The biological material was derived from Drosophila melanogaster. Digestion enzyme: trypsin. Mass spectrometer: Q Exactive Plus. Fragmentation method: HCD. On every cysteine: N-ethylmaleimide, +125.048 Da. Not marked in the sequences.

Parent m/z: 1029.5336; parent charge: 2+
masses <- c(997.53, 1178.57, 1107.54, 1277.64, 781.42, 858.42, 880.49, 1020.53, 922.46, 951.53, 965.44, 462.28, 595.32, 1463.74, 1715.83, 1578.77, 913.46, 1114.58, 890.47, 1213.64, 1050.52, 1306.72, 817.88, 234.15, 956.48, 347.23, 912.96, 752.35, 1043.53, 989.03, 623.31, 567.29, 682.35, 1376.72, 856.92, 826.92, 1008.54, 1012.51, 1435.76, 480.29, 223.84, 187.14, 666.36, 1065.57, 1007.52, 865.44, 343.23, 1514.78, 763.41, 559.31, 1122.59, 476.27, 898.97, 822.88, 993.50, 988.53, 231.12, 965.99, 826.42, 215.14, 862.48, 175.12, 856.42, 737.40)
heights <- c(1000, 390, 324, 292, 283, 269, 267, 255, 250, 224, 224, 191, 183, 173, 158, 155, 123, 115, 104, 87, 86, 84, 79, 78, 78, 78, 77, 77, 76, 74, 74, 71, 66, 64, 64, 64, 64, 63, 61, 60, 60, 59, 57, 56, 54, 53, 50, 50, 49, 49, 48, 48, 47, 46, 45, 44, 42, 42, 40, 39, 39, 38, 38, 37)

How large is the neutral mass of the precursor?
2057.053 Da [(m/z − 1.00728) × 2].

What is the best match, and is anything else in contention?
1. TIKHDSVVAGGGAIEM(ox)ELSK (0.99)

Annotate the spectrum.
187.14 is a(2), 215.14 is b(2), 234.15 is y(2), 343.23 is b(3), 347.23 is y(3), 462.28 is b(4)-H2O, 476.27 is y(4), 480.29 is b(4), 559.31 is y(5)-CH4SO, 595.32 is b(5), 623.31 is y(5), 682.35 is b(6), 752.35 is y(6), 763.41 is b(7)-H2O, 781.42 is b(7), 826.42 is y(17)-CH4SO²⁺, 826.92 is y(17)-CH4SO²⁺ M+1, 856.42 is b(17)²⁺, 856.92 is b(17)²⁺ M+1, 858.42 is y(17)²⁺, 862.48 is b(8)-H2O, 865.44 is y(7), 880.49 is b(8), 890.47 is y(18)-CH4SO²⁺, 912.96 is b(18)²⁺, 913.46 is y(18)-H2O²⁺, 922.46 is y(18)²⁺, 951.53 is b(9), 956.48 is b(19)²⁺, 993.50 is y(9), 997.53 is p-CH4SO²⁺, 1008.54 is b(10), 1020.53 is p-H2O²⁺, 1043.53 is y(11)-CH4SO, 1050.52 is y(10), 1065.57 is b(11), 1107.54 is y(11), 1114.58 is y(12)-CH4SO, 1122.59 is b(12), 1178.57 is y(12), 1213.64 is y(13)-CH4SO, 1277.64 is y(13), 1306.72 is b(14), 1376.72 is y(14), 1435.76 is b(15), 1463.74 is y(15), 1514.78 is y(16)-CH4SO, 1578.77 is y(16), 1715.83 is y(17)

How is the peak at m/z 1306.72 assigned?
The signal at m/z 1306.72 corresponds to b(14), namely the first 14 residues (TIKHDSVVAGGGAI), charge 1+.

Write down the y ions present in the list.
y2, y3, y4, y5, y6, y7, y9, y10, y11, y12, y13, y14, y15, y16, y17 and y18.

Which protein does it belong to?
T-complex protein 1 subunit eta (CCT7, Q9VHL2), residues 398 to 417.

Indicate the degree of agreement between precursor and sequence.
Theoretical m/z 1029.5304; mass error +3.1 ppm.